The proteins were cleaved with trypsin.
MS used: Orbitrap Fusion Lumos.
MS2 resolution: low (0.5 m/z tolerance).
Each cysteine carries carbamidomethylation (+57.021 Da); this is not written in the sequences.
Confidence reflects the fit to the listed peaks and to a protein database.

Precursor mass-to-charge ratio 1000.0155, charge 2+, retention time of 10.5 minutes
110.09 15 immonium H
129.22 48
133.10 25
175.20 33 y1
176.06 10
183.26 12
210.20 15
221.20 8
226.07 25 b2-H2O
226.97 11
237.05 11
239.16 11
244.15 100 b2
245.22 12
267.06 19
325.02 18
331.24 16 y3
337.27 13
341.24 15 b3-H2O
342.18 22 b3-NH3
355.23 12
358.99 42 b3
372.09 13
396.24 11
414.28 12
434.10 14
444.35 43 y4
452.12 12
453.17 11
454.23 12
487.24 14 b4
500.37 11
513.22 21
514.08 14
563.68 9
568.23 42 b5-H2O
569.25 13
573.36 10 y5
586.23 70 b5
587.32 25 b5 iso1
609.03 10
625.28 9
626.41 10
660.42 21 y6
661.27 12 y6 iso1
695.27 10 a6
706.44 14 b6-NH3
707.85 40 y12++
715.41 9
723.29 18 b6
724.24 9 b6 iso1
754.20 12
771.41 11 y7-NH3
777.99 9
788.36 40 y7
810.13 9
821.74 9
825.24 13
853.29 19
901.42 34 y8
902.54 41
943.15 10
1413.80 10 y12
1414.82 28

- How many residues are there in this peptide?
  It has 17 residues.

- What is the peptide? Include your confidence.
  DQDKVHEFVLQSELGVR
Probability: 0.99

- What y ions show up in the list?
  y1, y3, y4, y5, y6, y7, y8 and y12.

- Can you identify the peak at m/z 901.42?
  m/z 901.42, ion y8, the last 8 residues (LQSELGVR), charge 1+.

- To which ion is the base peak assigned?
  Assignment for m/z 244.15: b2, i.e. the first 2 residues (DQ), charge 1+.

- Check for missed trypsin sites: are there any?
  1: after K4.